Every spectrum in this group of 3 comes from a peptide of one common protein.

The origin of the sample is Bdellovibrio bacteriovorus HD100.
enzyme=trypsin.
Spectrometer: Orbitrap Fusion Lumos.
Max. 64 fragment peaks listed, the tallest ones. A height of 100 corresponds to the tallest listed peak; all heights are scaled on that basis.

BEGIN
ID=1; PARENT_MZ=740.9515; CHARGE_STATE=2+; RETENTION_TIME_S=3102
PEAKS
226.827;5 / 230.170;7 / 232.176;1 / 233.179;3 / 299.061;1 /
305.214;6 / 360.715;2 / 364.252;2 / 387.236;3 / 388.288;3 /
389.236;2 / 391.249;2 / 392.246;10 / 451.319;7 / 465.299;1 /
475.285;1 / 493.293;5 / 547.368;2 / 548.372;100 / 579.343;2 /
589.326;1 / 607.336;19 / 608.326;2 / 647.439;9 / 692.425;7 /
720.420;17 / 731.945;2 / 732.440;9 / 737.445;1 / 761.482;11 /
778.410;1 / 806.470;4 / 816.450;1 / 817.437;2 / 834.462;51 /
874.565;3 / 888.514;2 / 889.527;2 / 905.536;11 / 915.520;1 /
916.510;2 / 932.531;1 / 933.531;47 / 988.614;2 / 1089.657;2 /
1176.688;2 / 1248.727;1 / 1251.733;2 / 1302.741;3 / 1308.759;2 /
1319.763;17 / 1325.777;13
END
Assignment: [TMTpro]-STNINVPK[TMTpro] (prob. 0.99)
Assignments: [(451.319, "y(1)"), (548.372, "y(2)"), (647.439, "y(3)"), (761.482, "y(4)"), (874.565, "y(5)"), (988.614, "y(6)"), (1089.657, "y(7)"), (392.246, "b(1)"), (493.293, "b(2)"), (607.336, "b(3)"), (720.420, "b(4)"), (834.462, "b(5)"), (933.531, "b(6)"), (475.285, "b(2)-H2O"), (589.326, "b(3)-H2O"), (816.450, "b(5)-H2O"), (817.437, "b(5)-NH3"), (915.520, "b(6)-H2O"), (916.510, "b(6)-NH3"), (364.252, "a(1)"), (465.299, "a(2)"), (579.343, "a(3)"), (692.425, "a(4)"), (806.470, "a(5)"), (905.536, "a(6)"), (731.945, "precursor-H2O++"), (732.440, "precursor-NH3++"), (305.214, "tag ion")]

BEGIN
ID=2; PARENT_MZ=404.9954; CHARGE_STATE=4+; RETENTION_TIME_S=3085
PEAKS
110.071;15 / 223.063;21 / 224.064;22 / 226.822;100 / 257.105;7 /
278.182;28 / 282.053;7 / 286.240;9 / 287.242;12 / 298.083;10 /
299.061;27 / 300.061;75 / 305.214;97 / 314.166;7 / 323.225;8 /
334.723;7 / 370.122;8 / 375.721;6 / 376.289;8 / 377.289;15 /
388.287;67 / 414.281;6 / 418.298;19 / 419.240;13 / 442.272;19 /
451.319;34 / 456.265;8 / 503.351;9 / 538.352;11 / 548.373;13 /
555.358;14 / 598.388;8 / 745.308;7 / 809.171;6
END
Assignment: [TMTpro]-IHLAGDGTPK[TMTpro] (prob. 0.99)
Assignments: [(451.319, "y(1)"), (548.373, "y(2)"), (418.298, "b(1)"), (555.358, "b(2)"), (278.182, "b(2)++"), (334.723, "b(3)++"), (456.265, "b(6)++"), (110.071, "imm(H)"), (305.214, "tag ion")]

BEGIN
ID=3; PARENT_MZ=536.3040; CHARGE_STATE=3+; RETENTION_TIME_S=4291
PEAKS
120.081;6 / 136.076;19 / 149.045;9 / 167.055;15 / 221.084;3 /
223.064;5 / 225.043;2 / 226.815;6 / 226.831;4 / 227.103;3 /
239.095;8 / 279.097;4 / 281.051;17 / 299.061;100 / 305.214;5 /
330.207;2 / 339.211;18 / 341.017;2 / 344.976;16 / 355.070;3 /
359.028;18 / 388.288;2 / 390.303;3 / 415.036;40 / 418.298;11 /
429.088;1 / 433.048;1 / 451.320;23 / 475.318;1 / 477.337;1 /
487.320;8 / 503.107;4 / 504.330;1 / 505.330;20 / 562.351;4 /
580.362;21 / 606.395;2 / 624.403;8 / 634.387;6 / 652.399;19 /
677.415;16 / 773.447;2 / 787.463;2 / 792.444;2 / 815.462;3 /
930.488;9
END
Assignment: [TMTpro]-LSFYDPEK[TMTpro] (prob. 0.99)
Assignments: [(451.320, "y(1)"), (580.362, "y(2)"), (677.415, "y(3)"), (339.211, "y(3)++"), (792.444, "y(4)"), (418.298, "b(1)"), (505.330, "b(2)"), (652.399, "b(3)"), (815.462, "b(4)"), (930.488, "b(5)"), (562.351, "y(2)-H2O"), (330.207, "y(3)-H2O++"), (487.320, "b(2)-H2O"), (634.387, "b(3)-H2O"), (390.303, "a(1)"), (477.337, "a(2)"), (624.403, "a(3)"), (787.463, "a(4)"), (227.103, "int PE"), (279.097, "int YD"), (120.081, "imm(F)"), (136.076, "imm(Y)"), (305.214, "tag ion")]

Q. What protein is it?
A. PLD phosphodiesterase domain-containing protein (Bd1257, Q6MNJ6).

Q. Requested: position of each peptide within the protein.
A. LSFYDPEK (236-243), STNINVPK (525-532), IHLAGDGTPK (614-623).

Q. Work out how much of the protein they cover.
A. Residues covered: 26; residues in the protein: 730; coverage: 4%.